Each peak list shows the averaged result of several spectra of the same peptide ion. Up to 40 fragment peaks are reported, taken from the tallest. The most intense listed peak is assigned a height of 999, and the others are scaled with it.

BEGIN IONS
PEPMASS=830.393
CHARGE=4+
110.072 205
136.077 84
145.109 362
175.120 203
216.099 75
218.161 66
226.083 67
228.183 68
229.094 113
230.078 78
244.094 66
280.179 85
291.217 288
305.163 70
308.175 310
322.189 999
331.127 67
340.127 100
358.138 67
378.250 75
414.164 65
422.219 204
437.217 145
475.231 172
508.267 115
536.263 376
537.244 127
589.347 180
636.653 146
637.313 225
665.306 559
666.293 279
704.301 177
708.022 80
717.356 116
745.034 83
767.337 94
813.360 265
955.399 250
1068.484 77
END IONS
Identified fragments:
175.120 y(1) +R
322.189 y(2) +F
437.217 y(3) +D
666.293 y(5) +ND
767.337 y(6) +T
955.399 y(8) +GM
1068.484 y(9) +I
475.231 b(3) +(itraq4)-TND
704.301 b(5) +ND
636.653 b(13)^3
717.356 b(15)^3 +NQ
305.163 y(2)-NH3
218.161 a(1)
331.127 internal-TDN
358.138 internal-DNQ
145.109 tag ion
Candidate: (itraq4)-TNDNDAENEK(itraq4)K(itraq4)TDNQTIGMTNDDFR (high)
Molecular formula: C126[13C]9H216N39[15N]3O53S
Calculated monoisotopic mass: 3317.5432 Da
Share of listed intensity explained: 46%

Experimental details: Organism(s): Plasmodium falciparum. MS/MS fragmentation: HCD.